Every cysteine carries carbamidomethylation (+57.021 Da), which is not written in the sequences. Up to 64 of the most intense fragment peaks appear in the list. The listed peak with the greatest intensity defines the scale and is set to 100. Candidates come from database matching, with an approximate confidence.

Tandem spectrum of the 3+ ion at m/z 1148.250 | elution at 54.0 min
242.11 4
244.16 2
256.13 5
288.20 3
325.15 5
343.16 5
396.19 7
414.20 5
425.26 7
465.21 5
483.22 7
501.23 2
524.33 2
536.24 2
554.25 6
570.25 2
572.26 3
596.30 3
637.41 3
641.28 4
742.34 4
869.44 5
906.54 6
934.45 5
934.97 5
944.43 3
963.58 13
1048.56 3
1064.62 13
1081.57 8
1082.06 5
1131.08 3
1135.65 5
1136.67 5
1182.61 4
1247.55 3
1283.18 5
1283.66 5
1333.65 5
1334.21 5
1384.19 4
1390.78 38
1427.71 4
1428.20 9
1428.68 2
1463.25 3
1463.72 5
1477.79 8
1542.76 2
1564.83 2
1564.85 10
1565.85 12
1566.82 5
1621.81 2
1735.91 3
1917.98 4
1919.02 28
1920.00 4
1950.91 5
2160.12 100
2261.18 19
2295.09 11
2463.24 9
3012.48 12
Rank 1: TTASASASTTTTTTPGSPSGISSPSAATGPTALVHIR (probable)
Modified residues: none
Matched intensity: 63%
Backbone bonds with an ion: 15 of 36
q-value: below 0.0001
Source protein: Ubiquitin-like domain-containing protein (SMACR_02336, A0A8S8ZYD1)
Residues: 56-92
Species: Sordaria macrospora
Precursor neutral mass: 3441.728 Da
Peak identities: internal PGS 242.11 | b(3)-H2O 256.13 | y(2) 288.20 | b(4)-H2O 343.16 | b(5)-H2O 414.20 | y(3) 425.26 | internal PGSPSG 483.22 | b(6)-H2O 501.23 | y(4) 524.33 | b(7)-H2O 572.26 | y(5) 637.41 | y(8) 906.54 | y(9) 963.58 | y(10) 1064.62 | y(24)²⁺ 1131.08 | y(11) 1135.65 | y(14) 1390.78 | y(15) 1477.79 | y(16) 1564.85 | y(16) iso1 1565.85 | y(20) 1919.02 | y(23) 2160.12 | y(24) 2261.18 | y(26) 2463.24

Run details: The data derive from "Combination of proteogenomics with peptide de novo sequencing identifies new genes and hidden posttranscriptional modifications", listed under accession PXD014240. Organism of origin: Sordaria macrospora. The sample: strain: R19027 (wild type); genotype: wild type; genome: PRJNA391581; material: mycelium; time: 7 days; medium: BMM liquid medium; method: trypsin digestion, pH 8. The protease here was trypsin.